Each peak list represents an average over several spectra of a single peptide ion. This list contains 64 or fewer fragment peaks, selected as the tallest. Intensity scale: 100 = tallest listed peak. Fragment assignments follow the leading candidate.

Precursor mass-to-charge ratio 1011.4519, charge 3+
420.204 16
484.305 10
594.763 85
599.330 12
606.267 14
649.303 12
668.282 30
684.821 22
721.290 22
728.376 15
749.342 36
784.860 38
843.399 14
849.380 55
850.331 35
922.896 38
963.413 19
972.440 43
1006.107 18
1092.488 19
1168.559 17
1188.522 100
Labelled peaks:
- y4, 420.204
- y6 +DA, 606.267
- y7 +D, 721.290
- y8 +E, 850.331
- y9 +L, 963.413
- y11 +PQ, 1188.522
- y11^2, 594.763
- y12^2 +M(+15.99), 668.282
- b5, 484.305
- b6 +D, 599.330
- b7 +E, 728.376
- b8 +D, 843.399
- b9 +E, 972.440
- b11 +PV, 1168.559
Peptide matches:
- LGLSIDEDEPVEAEAEM(+15.99)PQLEDDAGESK (confidence 90%)
Calculated monoisotopic mass: 3031.3340 Da
Share of listed intensity explained: 65%
Backbone bonds with an ion: 13 of 27

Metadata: Taxonomy: Zea mays. The spectra were recorded with CID fragmentation.